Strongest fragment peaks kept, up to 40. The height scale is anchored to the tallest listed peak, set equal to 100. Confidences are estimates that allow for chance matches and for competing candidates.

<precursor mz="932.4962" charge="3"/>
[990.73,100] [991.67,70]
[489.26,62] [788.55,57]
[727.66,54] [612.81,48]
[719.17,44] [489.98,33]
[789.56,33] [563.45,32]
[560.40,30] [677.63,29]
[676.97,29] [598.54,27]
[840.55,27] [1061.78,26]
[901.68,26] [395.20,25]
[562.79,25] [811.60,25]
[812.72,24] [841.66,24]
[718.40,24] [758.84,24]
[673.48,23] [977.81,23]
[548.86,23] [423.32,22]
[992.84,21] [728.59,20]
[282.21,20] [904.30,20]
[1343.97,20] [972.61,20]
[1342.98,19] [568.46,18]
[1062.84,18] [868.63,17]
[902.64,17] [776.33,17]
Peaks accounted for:
y5 568.46
y9 990.73
y10 1061.78
y13 1342.98
b8 840.55
b9 977.81
b9(2+) 489.26
b11(2+) 612.81
b12(2+) 676.97
b14(2+) 776.33
b15(2+) 811.60
y9-H2O 972.61
b13(2+) or b7 727.66
y9 iso1 991.67
y10 iso1 1062.84
y13 iso1 1343.97
Assignment: KLAGDQNLHFVETPALAPPEVHIDIA
Confidence in the match: probable, 90%
Mods: none
Molecular formula: C127H199N33O38
Calculated monoisotopic mass: 2794.4654 Da
Precursor mass error: +0.5 ppm
Share of listed intensity explained: 47%
Bonds covered: 10 of 25
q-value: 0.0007
Neutral mass: 2794.467 Da

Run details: Sample species: Arabidopsis thaliana. Digestion enzyme: trypsin. Data were collected with HCD fragmentation on Orbitrap Fusion. Fragment m/z values are accurate only to about 0.5.